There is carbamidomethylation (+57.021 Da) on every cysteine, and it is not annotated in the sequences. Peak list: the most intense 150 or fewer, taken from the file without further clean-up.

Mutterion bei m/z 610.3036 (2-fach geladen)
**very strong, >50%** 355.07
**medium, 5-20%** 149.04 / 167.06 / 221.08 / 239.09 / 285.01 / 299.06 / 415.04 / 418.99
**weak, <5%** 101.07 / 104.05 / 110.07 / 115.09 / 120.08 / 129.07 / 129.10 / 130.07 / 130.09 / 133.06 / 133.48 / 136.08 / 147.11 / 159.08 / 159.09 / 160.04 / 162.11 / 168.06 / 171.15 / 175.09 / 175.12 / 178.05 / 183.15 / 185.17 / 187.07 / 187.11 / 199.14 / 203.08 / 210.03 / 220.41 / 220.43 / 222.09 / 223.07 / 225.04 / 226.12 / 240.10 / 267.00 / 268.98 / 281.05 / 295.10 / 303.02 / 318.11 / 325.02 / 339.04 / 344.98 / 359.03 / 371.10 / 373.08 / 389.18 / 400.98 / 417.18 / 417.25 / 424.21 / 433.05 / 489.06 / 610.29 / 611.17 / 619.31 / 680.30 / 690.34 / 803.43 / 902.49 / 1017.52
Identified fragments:
- y1 +R, 175.12
- y3 +LE, 417.25
- y5 +SD, 619.31
- y6 +A, 690.34
- y7 +L, 803.43
- y8 +V, 902.49
- y9 +D, 1017.52
- b2 +MA, 203.08
- b3 +D, 318.11
- b4 +V, 417.18
- a2, 175.09
- a4, 389.18
- M immonium, 104.05
Possible identities: {"MADVLASDLER": "fairly confident, 90%"}
Modifications: none
Molecular formula: C50H86N14O19S
Calculated mass: 1218.5914 Da
Precursor mass error: +1.0 ppm
Share of listed intensity explained: 6%
Cleavages seen: 7 of 10
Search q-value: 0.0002

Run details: The peptides result from digestion with trypsin. MS used: Orbitrap Fusion. Fragments with a clear isotope pattern were recalculated as singly charged ions.